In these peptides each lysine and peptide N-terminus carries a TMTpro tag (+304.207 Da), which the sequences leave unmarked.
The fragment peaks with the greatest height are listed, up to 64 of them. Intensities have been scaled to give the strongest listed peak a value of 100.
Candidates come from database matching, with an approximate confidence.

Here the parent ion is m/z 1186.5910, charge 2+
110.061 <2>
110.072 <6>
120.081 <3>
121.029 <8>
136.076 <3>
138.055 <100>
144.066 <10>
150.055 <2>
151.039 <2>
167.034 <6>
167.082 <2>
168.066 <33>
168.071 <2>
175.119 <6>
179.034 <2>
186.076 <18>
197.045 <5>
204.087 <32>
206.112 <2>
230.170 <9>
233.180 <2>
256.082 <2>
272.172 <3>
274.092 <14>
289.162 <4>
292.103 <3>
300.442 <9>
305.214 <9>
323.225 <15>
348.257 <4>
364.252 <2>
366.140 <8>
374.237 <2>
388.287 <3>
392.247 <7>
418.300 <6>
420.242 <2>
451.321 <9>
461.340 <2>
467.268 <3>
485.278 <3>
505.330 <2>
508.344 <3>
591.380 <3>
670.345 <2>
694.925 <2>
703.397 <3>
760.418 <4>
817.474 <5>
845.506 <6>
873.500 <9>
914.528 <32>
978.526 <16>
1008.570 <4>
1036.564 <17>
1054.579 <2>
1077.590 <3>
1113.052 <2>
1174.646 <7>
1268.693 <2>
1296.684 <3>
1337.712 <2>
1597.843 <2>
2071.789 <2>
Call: SLS(ph)EGLYPYPPEM(ox)GK [85%]
Modified residues: phosphorylation on S3 and oxidation on M13 | Elemental formula: C92[13C]14H165N18[15N]4O34PS | Precursor mass error: +0.3 ppm | Share of listed intensity explained: 28% | Taxon: Homo sapiens | Observed mass: 2371.167 Da
Peak identities: y1 = 451.321 | y2 = 508.344 | y6 = 978.526 | b1 = 392.247 | b2 = 505.330 | y3-CH4SO = 591.380 | y5-CH4SO = 817.474 | y6-CH4SO = 914.528 | y7-CH4SO = 1077.590 | y8-CH4SO = 1174.646 | y9-CH4SO = 1337.712 | b4-H3PO4 = 703.397 | b5-H3PO4 = 760.418 | b6-H3PO4 = 873.500 | b7-H3PO4 = 1036.564 | b9-H3PO4 = 1296.684 | a1 = 364.252 | imm(Y) = 136.076 | intact tag = 305.214

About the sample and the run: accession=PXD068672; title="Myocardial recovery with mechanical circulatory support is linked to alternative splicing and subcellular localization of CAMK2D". Sample organism: Homo sapiens. Sample details: material: left ventricular myocardium. Protein digestion was performed with trypsin. The data come from Q Exactive HF-X. Where isotope peaks gave a fragment's charge, it was converted to its singly charged m/z.